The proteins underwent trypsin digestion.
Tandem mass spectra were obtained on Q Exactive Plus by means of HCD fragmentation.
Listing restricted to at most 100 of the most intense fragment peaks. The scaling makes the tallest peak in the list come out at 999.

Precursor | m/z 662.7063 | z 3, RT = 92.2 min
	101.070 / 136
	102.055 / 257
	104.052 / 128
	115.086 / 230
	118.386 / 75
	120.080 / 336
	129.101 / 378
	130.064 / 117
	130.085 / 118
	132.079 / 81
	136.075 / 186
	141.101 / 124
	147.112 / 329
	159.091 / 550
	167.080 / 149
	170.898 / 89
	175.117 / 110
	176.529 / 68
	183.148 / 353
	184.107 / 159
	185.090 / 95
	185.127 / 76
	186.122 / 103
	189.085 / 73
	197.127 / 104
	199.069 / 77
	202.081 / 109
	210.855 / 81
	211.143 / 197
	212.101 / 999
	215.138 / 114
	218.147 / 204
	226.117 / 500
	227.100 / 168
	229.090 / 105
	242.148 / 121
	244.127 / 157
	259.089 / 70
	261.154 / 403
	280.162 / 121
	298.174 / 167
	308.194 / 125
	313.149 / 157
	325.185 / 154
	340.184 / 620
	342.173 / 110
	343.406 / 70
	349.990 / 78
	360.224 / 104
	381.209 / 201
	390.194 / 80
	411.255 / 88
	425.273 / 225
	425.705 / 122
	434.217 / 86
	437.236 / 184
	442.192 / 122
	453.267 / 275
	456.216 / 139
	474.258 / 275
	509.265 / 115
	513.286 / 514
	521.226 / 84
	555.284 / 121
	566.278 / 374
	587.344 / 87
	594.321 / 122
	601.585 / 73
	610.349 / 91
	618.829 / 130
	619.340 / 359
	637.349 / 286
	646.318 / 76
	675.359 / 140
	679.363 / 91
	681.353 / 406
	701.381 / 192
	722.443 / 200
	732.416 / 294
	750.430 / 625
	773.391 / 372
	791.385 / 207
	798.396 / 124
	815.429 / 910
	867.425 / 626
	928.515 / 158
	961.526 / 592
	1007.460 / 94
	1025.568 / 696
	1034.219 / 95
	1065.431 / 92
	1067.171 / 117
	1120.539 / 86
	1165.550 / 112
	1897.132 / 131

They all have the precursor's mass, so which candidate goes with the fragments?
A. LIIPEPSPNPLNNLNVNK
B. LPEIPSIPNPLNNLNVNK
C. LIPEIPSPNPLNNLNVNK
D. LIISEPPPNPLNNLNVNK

Answer: B
Matched b and y ions: 13 for A, 17 for B, 14 for C and 13 for D.

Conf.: high, 99%
Fragment matches: {"102.06": "E immonium", "129.10": "y1-H2O", "130.09": "y1-NH3", "147.11": "y1", "183.15": "a2", "211.14": "b2", "244.13": "y2-NH3", "261.15": "y2", "280.16": "IPS-H2O internal", "298.17": "IPS internal", "325.19": "IPN internal", "340.18": "b3", "342.17": "LNN internal", "360.22": "y3", "411.26": "IPSI internal", "425.27": "a4", "437.24": "PEIP internal", "453.27": "b4", "456.22": "NNLN internal", "474.26": "y4", "509.27": "PSIPN internal", "513.29": "y9(2+)", "587.34": "y5", "618.83": "y11(2+)", "619.34": "b6-H2O", "637.35": "b6", "701.38": "y6", "722.44": "a7", "732.42": "b7-H2O", "750.43": "b7", "798.40": "y7-NH3", "815.43": "y7", "928.52": "y8", "961.53": "b9", "1025.57": "y9"}
Looks chimeric with: ESPQPPLEELWSNVYAK (3+), giving y2 218.15, y3 381.21, b4 442.19, y5 594.32, y6 681.35, y7 867.43, b9 1007.46, b10 1120.54